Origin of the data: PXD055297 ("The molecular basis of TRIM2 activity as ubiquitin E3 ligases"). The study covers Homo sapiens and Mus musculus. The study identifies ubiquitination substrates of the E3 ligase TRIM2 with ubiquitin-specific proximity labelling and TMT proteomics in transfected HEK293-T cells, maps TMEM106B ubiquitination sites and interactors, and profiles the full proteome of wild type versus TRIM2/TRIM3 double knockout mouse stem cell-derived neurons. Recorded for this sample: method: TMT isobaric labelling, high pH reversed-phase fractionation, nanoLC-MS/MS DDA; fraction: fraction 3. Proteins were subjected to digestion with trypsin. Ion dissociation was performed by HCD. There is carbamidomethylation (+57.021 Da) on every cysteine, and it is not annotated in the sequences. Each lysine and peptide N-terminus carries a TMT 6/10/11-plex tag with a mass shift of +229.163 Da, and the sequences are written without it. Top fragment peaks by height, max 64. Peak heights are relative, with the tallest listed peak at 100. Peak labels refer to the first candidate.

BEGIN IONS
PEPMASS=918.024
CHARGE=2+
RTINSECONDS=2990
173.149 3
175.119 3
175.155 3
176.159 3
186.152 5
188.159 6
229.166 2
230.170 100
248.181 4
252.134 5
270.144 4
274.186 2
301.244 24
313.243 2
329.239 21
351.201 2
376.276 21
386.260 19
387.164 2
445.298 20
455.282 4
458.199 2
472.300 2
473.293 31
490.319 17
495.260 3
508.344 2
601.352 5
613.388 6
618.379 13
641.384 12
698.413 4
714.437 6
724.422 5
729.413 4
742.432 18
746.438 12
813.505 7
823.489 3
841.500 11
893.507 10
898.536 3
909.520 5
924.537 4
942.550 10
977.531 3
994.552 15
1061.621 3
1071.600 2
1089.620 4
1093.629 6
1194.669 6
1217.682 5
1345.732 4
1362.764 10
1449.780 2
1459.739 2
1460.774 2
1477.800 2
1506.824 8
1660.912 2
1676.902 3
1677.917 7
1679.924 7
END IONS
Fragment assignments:
- y1 +K, 376.276
- y2 +N, 490.319
- y3 +Q, 618.379
- y4 +Q, 746.438
- y5 +F, 893.507
- y6 +T, 994.552
- y7 +V, 1093.629
- y8 +T, 1194.669
- y10 +PA, 1362.764
- y11 +S, 1449.780
- y12 +G, 1506.824
- b1 +V, 329.239
- b2 +G, 386.260
- b3 +S, 473.293
- b5 +PA, 641.384
- b6 +T, 742.432
- b7 +V, 841.500
- b8 +T, 942.550
- b9 +F, 1089.620
- b10 +Q, 1217.682
- b11 +Q, 1345.732
- y3-17, 601.352
- y4-17, 729.413
- y6-17, 977.531
- b3-18, 455.282
- b6-18, 724.422
- b7-18, 823.489
- b8-18, 924.537
- b9-18, 1071.600
- a1, 301.244
- a3, 445.298
- a5, 613.388
- a6, 714.437
- a7, 813.505
- a9, 1061.621
- parent-17^2, 909.520
- internal-PAT-18, 252.134
- internal-PAT, 270.144
- whole tag, 230.170
Candidates:
1. VGSPATVTFQQNK [high]
Modified residues: only the fixed ones | Calculated monoisotopic mass: 1834.0354 Da | Intensity explained: 85%